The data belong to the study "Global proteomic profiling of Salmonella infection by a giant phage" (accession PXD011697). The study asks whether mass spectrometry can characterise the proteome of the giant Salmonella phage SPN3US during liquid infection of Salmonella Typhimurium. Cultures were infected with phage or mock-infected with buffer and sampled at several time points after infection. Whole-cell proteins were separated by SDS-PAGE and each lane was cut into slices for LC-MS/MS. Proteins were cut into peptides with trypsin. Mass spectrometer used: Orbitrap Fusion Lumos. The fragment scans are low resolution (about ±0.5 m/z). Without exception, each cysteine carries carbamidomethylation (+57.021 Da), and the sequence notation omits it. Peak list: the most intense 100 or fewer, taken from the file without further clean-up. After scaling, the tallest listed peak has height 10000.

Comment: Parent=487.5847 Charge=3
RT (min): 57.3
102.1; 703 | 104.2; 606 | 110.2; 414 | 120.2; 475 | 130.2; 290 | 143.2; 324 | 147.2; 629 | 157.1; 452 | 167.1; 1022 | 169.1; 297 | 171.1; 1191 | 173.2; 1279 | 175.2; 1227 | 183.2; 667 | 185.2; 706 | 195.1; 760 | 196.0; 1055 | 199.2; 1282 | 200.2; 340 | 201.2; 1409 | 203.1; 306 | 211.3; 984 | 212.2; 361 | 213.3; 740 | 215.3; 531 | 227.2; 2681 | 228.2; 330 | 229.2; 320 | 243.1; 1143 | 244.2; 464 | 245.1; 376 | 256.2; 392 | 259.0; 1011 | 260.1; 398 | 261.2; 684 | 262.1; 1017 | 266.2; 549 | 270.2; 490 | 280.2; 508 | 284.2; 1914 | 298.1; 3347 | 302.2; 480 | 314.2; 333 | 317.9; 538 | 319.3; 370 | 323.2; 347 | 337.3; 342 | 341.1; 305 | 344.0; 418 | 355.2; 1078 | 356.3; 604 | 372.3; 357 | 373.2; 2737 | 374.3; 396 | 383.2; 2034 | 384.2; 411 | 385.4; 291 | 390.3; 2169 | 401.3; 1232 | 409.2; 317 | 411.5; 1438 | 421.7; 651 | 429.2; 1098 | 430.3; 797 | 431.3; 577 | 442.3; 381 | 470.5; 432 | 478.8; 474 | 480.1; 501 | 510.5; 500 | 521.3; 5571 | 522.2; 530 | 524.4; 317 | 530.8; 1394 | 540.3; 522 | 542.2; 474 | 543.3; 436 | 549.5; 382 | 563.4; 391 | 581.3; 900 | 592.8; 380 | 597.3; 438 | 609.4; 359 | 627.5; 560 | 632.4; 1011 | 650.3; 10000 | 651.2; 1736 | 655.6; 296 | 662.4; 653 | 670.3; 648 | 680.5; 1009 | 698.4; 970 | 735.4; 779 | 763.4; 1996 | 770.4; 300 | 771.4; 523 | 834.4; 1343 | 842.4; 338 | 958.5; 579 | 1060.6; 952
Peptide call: ISTVPEAIEMQSR (confidence 0.99)
Calculated monoisotopic mass: 1459.7341 Da
Error: -1.2 ppm
Intensity explained: 46%
Backbone bonds with an ion: 10 of 12
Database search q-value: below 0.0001
Observed mass: 1459.732 Da
Residues whose order the peaks leave open: I1-S2, P5-E6
Annotation:
y5: 650.3
y4: 521.3
y3-NH3 or y6-H2O++: 373.2
y3: 390.3
b4-H2O: 383.2
y6: 763.4
b3-H2O: 284.2
y5 13C: 651.2
b2: 201.2
y9++: 530.8
y7: 834.4
a2: 173.2
b4: 401.3
y1: 175.2
y2: 262.1
y5-H2O: 632.4
b7: 698.4
y9: 1060.6
y4 13C: 522.2
b3: 302.2
y1-H2O: 157.1
b4-H2O 13C: 384.2